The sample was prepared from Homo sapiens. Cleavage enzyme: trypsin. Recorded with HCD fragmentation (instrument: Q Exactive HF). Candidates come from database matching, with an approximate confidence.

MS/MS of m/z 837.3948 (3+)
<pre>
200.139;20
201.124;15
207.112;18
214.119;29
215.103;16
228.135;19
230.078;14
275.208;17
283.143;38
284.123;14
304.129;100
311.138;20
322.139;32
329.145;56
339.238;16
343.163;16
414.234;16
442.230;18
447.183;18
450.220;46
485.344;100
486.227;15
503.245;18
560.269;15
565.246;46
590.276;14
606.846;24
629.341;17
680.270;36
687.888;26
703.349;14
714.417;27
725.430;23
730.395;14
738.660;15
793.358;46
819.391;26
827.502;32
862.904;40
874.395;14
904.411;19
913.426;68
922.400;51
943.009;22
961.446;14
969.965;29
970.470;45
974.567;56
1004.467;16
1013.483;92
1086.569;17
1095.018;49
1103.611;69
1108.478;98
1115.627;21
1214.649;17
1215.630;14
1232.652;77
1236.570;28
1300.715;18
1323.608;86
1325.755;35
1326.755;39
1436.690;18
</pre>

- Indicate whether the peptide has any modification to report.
  No modifications to list.

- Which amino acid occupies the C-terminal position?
  Lysine [K].

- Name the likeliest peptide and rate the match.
  - SSFYSLTSSNISKWELDDSSEK: secure

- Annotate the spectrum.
  - internal NI-CO, 200.139
- internal SL, 201.124
- internal NI, 228.135
- internal FY-CO, 283.143
- b3-H2O, 304.129
- internal FY, 311.138
- b3, 322.139
- y4, 450.220
- y5, 565.246
- y6, 680.270
- y7, 793.358
- y14 2+, 819.391
- y15 2+, 862.904
- y16-H2O 2+, 904.411
- y16 2+, 913.426
- y8, 922.400
- y17-NH3 2+, 961.446
- y17 2+, 969.965
- y17 2+ iso1, 970.470
- y18 2+, 1013.483
- y19 2+, 1095.018
- y9, 1108.478
- y10, 1236.570
- y11, 1323.608
- y12, 1436.690

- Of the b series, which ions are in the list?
  b3.

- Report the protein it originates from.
  Nuclear pore complex protein Nup133 (NUP133, Q8WUM0), residues 284 to 305.

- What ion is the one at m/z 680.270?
  The signal at m/z 680.270 corresponds to y6, namely the last 6 residues (DDSSEK), charge 1+.

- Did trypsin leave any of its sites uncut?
  Number missed: 1, directly after K13.